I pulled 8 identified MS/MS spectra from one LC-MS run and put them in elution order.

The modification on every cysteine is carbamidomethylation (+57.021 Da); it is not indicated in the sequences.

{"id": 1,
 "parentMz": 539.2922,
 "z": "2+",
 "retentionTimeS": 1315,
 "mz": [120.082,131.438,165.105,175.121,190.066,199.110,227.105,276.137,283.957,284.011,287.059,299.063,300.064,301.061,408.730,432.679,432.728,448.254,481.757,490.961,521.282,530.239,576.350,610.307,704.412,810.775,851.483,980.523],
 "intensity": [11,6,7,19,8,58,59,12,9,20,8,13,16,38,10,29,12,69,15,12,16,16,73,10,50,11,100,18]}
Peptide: PEFQKSSVR - very strong, 99%
Source protein: Cytosolic 5'-nucleotidase 3A (NT5C3A, Q9H0P0); Residues: 53-61; Neutral mass: 1076.570 Da
Ion assignments:
* 851.48 = y(7)
* 576.35 = y(5)
* 448.25 = y(4)
* 227.11 = b(2)
* 199.11 = a(2)
* 704.41 = y(6)
* 175.12 = y(1)
* 980.52 = y(8)
* 481.76 = y(8)-H2O++
* 276.14 = FQ internal
* 120.08 = imm(F)

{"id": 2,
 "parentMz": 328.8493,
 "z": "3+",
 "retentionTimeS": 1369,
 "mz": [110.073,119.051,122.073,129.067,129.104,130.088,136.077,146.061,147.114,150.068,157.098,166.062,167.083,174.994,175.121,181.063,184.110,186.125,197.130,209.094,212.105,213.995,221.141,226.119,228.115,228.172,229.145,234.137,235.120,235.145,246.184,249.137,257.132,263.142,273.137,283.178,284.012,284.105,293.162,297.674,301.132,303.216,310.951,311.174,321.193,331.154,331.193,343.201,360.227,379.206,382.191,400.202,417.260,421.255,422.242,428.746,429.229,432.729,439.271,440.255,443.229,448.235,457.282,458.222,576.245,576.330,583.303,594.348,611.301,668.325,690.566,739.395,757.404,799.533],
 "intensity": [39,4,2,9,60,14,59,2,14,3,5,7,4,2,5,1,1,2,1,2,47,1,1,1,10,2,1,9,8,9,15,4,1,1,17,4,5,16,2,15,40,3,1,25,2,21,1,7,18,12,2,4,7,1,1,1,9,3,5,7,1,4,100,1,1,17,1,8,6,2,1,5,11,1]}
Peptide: AGVYHPNVK - very strong, 99%
Source protein: Cytosolic 5'-nucleotidase 3A (NT5C3A, Q9H0P0); Residues: 217-225; Neutral mass: 983.526 Da
Ion assignments:
* 457.28 = y(4)
* 129.10 = y(1)-H2O
* 136.08 = imm(Y)
* 212.11 = PN internal
* 301.13 = YH internal
* 110.07 = imm(H)
* 311.17 = PNV internal
* 360.23 = y(3)
* 273.14 = YH-CO internal
* 297.67 = y(5)++
* 246.18 = y(2)
* 130.09 = y(1)-NH3
* 147.11 = y(1)
* 379.21 = y(6)++
* 757.40 = y(6)
* 129.07 = b(2)
* 235.15 = VY-CO internal
* 235.12 = HP internal
* 440.26 = y(4)-NH3
* 343.20 = y(3)-NH3
* 439.27 = y(4)-H2O
* 157.10 = GV internal
* 448.24 = HPNV internal
* 400.20 = VYH internal
* 228.17 = y(2)-H2O
* 184.11 = PN-CO internal
* 229.15 = y(4)++
* 263.14 = VY internal
* 428.75 = y(7)++

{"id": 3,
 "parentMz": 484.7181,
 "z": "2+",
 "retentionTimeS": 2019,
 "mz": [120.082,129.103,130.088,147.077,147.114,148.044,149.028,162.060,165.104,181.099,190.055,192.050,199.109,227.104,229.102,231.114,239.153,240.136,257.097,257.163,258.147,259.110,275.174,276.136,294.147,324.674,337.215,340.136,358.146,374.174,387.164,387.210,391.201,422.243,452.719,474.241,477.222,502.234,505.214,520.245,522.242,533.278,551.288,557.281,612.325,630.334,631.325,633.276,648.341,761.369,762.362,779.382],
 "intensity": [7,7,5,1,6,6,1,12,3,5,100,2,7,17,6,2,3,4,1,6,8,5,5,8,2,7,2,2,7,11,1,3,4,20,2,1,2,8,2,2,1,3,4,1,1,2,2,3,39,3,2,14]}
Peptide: [Acetyl]-M[Oxidation]MPEFQK - very strong, 99%
Source protein: Cytosolic 5'-nucleotidase 3A (NT5C3A, Q9H0P0); Residues: 51-57; Neutral mass: 967.422 Da
Ion assignments:
* 190.06 = b(1)
* 648.34 = y(5)
* 422.24 = y(3)
* 227.10 = PE internal
* 779.38 = y(6)
* 162.06 = a(1)
* 374.17 = PEF internal
* 276.14 = FQ internal
* 258.15 = y(2)-NH3
* 502.23 = PEFQ internal
* 129.10 = y(1)-H2O
* 120.08 = imm(F)
* 199.11 = PE-CO internal
* 324.67 = y(5)++
* 358.15 = MPE internal
* 229.10 = MP internal
* 147.11 = y(1)
* 257.16 = y(2)-H2O
* 130.09 = y(1)-NH3
* 275.17 = y(2)
* 551.29 = y(4)
* 533.28 = y(4)-H2O
* 761.37 = y(6)-H2O
* 340.14 = MPE-H2O internal
* 630.33 = y(5)-H2O
* 762.36 = y(6)-NH3
* 505.21 = MPEF internal
* 452.72 = prec-CH4SO++
* 257.10 = b(2)-CH4SO

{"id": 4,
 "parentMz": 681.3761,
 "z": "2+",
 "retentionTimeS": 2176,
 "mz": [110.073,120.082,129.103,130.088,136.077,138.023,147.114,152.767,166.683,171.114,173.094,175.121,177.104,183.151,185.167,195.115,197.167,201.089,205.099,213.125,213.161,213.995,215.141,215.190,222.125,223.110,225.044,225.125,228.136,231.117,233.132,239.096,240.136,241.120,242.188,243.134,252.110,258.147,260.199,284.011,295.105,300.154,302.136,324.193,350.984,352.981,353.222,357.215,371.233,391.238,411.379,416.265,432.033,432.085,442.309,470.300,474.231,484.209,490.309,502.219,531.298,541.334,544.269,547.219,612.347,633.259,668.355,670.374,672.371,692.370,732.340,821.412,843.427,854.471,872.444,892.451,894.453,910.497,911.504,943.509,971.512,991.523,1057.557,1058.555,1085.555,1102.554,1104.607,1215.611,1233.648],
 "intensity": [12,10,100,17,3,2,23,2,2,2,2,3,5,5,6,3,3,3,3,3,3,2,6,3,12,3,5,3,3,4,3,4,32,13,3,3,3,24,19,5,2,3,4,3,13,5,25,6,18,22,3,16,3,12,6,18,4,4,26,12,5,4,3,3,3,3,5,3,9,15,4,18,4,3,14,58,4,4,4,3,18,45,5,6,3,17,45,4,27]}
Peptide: KEIVAESDVMLK - very strong, 99%
Source protein: Cytosolic 5'-nucleotidase 3A (NT5C3A, Q9H0P0); Residues: 171-182; Neutral mass: 1360.738 Da
Ion assignments:
* 129.10 = y(1)-H2O
* 892.45 = y(8)
* 991.52 = y(9)
* 1104.61 = y(10)
* 240.14 = b(2)-H2O
* 1233.65 = y(11)
* 490.31 = y(4)
* 353.22 = b(3)-H2O
* 258.15 = b(2)
* 147.11 = y(1)
* 391.24 = y(3)
* 260.20 = y(2)
* 470.30 = b(4)
* 821.41 = y(7)
* 371.23 = b(3)
* 971.51 = b(9)
* 1102.55 = b(10)
* 130.09 = y(1)-NH3
* 692.37 = y(6)
* 872.44 = b(8)
* 241.12 = b(2)-NH3
* 672.37 = prec-H2O++
* 215.14 = EI-CO internal
* 442.31 = a(4)
* 185.17 = IV-CO internal
* 541.33 = b(5)
* 231.12 = VM internal
* 302.14 = SDV internal
* 242.19 = y(2)-H2O
* 243.13 = EI internal
* 201.09 = AE internal
* 213.16 = IV internal
* 225.13 = EI-H2O internal
* 173.09 = AE-CO internal
* 171.11 = VA internal
Further peaks fit a co-eluting peptide: GFKGELIHVFNKHDGALR (3+), giving y(1) 175.12, b(2) 205.10, y(4) 416.27, y(6) 668.36, y(8) 910.50, y(9) 1057.56

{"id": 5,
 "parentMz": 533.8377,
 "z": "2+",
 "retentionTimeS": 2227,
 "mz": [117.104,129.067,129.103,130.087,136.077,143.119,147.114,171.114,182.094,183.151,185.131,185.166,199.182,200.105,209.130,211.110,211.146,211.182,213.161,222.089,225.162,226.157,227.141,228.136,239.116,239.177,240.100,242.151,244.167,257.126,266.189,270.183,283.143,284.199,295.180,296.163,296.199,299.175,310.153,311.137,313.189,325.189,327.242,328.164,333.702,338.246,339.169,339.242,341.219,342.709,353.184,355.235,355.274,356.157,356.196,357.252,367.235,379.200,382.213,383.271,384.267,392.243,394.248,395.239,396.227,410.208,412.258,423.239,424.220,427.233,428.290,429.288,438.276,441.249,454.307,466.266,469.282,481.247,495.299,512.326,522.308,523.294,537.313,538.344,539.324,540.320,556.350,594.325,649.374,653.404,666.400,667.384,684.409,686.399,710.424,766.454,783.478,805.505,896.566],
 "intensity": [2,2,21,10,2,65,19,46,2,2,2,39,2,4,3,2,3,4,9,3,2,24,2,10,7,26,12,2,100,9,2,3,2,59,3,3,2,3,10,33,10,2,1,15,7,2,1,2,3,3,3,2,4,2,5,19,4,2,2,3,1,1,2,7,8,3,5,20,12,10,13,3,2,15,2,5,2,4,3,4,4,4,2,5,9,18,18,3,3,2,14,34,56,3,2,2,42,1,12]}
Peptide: GLLVQQALPK - very strong, 99%
Source protein: Cytosolic 5'-nucleotidase 3A (NT5C3A, Q9H0P0); Residues: 158-167; Neutral mass: 1065.661 Da
Ion assignments:
* 244.17 = y(2)
* 143.12 = a(2)
* 284.20 = b(3)
* 684.41 = y(6)
* 171.11 = b(2)
* 783.48 = y(7)
* 185.17 = LV-CO internal
* 667.38 = y(6)-NH3
* 226.16 = y(2)-H2O
* 129.10 = y(1)-H2O
* 357.25 = y(3)
* 147.11 = y(1)
* 556.35 = y(5)
* 328.16 = QQA internal
* 441.25 = QQAL internal
* 428.29 = y(4)
* 896.57 = y(8)
* 313.19 = QAL internal
* 427.23 = VQQA internal
* 228.14 = VQ internal
* 130.09 = y(1)-NH3
* 257.13 = QQ internal
* 539.32 = y(5)-NH3
* 213.16 = LV internal
* 356.20 = VQQ internal
* 200.11 = QA internal
* 355.27 = a(4)
* 383.27 = b(4)
* 341.22 = LVQ internal
* 211.15 = LP internal
* 342.71 = y(6)++
* 183.15 = LP-CO internal
* 710.42 = b(7)
* 227.14 = y(2)-NH3
* 339.24 = y(3)-H2O
* 454.31 = LLVQ internal
* 266.19 = b(3)-H2O
* 766.45 = y(7)-NH3
* 185.13 = AL internal
* 469.28 = LVQQ internal
* 392.24 = y(7)++
* 805.51 = b(8)-H2O

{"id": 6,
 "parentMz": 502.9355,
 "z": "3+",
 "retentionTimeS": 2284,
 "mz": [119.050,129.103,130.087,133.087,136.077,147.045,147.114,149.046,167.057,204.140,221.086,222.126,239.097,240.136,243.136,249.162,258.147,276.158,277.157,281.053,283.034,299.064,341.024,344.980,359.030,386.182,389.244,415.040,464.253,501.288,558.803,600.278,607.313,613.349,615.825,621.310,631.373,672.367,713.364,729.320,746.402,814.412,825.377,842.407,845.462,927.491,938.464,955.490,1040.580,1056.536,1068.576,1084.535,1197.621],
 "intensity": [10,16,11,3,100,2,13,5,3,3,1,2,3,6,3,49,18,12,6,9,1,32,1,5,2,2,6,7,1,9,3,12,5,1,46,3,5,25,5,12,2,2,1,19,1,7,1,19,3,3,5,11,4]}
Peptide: YLNDRVDELLEK - very strong, 99%
Source protein: Cytosolic 5'-nucleotidase 3A (NT5C3A, Q9H0P0); Residues: 299-310; Neutral mass: 1505.785 Da
Ion assignments:
* 136.08 = imm(Y)
* 249.16 = a(2)
* 615.83 = y(10)++
* 672.37 = y(11)++
* 258.15 = y(2)-H2O
* 129.10 = y(1)-H2O
* 147.11 = y(1)
* 276.16 = y(2)
* 130.09 = y(1)-NH3
* 501.29 = y(8)++
* 389.24 = y(3)
* 277.16 = b(2)
* 631.37 = y(5)
* 243.14 = EL internal
* 558.80 = y(9)++
* 386.18 = NDR internal
* 746.40 = y(6)
* 845.46 = y(7)

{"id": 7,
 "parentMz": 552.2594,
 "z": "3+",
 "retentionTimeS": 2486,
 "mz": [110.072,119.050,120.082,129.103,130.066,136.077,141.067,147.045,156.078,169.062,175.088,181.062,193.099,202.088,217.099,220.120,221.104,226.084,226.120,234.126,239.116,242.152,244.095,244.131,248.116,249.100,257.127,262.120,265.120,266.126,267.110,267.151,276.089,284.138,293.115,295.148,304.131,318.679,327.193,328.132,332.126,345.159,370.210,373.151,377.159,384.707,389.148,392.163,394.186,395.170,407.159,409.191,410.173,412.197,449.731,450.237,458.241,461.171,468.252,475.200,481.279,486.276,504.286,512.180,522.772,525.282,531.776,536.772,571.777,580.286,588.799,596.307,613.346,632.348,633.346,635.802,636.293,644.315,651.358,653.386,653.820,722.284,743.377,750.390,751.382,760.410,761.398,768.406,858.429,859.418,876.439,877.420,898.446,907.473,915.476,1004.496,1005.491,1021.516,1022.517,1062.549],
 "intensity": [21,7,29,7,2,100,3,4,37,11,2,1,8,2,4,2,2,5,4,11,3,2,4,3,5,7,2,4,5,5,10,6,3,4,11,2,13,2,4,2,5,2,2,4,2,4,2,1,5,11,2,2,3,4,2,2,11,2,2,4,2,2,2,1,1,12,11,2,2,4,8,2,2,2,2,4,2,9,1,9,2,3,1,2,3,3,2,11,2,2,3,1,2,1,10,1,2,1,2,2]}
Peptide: EGYENFFDKLQQH - very strong, 99%
Source protein: Cytosolic 5'-nucleotidase 3A (NT5C3A, Q9H0P0); Residues: 183-195; Neutral mass: 1653.756 Da
Ion assignments:
* 136.08 = imm(Y)
* 156.08 = y(1)
* 120.08 = imm(F)
* 110.07 = imm(H)
* 525.28 = y(4)
* 531.78 = y(8)++
* 768.41 = y(6)
* 293.12 = YE internal
* 458.24 = y(7)++
* 169.06 = b(2)-H2O
* 395.17 = y(3)-NH3
* 234.13 = NF-CO internal
* 267.11 = y(2)-NH3
* 915.48 = y(7)
* 644.32 = y(10)-H2O++
* 588.80 = y(9)++
* 267.15 = FF-CO internal
* 332.13 = b(3)-H2O
* 394.19 = y(3)-H2O
* 226.08 = EN-H2O internal
* 266.13 = y(2)-H2O
* 265.12 = YE-CO internal
* 284.14 = y(2)
* 384.71 = y(6)++
* 244.10 = EN internal
* 580.29 = y(9)-NH3++
* 412.20 = y(3)
* 327.19 = y(5)++
* 262.12 = NF internal
* 751.38 = y(6)-NH3
* 722.28 = b(6)-H2O
* 410.17 = FFD internal
* 244.13 = DK internal
* 409.19 = NFF internal
* 407.16 = YEN internal
* 257.13 = QQ internal
* 750.39 = y(6)-H2O
* 898.45 = y(7)-NH3
* 370.21 = LQQ internal
* 504.29 = FDKL internal
* 318.68 = y(5)-NH3++
* 389.15 = YEN-H2O internal
* 242.15 = LQ internal
* 295.15 = FF internal
* 461.17 = b(4)-H2O
* 1062.55 = y(8)
* 450.24 = y(7)-NH3++ 13C
* 449.73 = y(7)-NH3++
* 522.77 = y(8)-H2O++

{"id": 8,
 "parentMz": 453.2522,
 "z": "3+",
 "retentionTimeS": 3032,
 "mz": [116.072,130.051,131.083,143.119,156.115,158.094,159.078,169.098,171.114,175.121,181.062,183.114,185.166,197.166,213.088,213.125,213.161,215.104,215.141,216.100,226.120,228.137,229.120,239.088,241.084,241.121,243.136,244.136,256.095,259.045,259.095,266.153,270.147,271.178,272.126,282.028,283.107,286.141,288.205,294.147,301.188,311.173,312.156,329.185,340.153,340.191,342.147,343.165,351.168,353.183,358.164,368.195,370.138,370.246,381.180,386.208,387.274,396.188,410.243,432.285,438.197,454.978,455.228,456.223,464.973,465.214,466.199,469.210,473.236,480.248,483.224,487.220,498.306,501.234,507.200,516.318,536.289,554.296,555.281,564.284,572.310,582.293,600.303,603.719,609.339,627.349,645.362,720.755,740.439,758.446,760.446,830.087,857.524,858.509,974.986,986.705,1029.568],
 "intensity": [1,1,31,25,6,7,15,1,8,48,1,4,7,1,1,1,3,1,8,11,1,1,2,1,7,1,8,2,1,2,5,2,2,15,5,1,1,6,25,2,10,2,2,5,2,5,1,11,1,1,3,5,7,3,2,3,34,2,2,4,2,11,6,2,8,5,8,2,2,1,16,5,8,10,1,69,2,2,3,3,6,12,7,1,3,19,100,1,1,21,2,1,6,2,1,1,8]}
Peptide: SAGIGDVLEEVIR - very strong, 99%
Source protein: Cytosolic 5'-nucleotidase 3A (NT5C3A, Q9H0P0); Residues: 203-215; Neutral mass: 1356.735 Da
Ion assignments:
* 645.36 = y(5)
* 516.32 = y(4)
* 175.12 = y(1)
* 387.27 = y(3)
* 131.08 = a(2)
* 143.12 = GI-CO internal
* 288.21 = y(2)
* 758.45 = y(6)
* 627.35 = y(5)-H2O
* 483.22 = b(6)-H2O
* 159.08 = b(2)
* 271.18 = y(2)-NH3
* 582.29 = b(7)-H2O
* 343.17 = GIGD internal
* 216.10 = b(3)
* 301.19 = a(4)
* 501.23 = b(6)
* 215.14 = LE-CO internal
* 171.11 = GI internal
* 498.31 = y(4)-H2O
* 243.14 = LE internal
* 1029.57 = y(9)
* 600.30 = b(7)
* 241.08 = EE-H2O internal
* 158.09 = y(1)-NH3
* 185.17 = VL-CO internal
* 572.31 = a(7)
* 286.14 = IGD internal
* 857.52 = y(7)
* 368.20 = b(5)-H2O
* 329.19 = b(4)
* 272.13 = GDV internal
* 259.10 = EE internal
* 358.16 = EEV internal
* 370.25 = y(3)-NH3
* 213.16 = VL internal
* 386.21 = b(5)
* 229.12 = EV internal
* 340.15 = EEV-H2O internal
* 311.17 = b(4)-H2O
* 473.24 = a(6)
* 740.44 = y(6)-H2O
* 228.14 = GIG internal
* 215.10 = DV internal

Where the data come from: The sample derives from Homo sapiens. Fragmentation mode: HCD.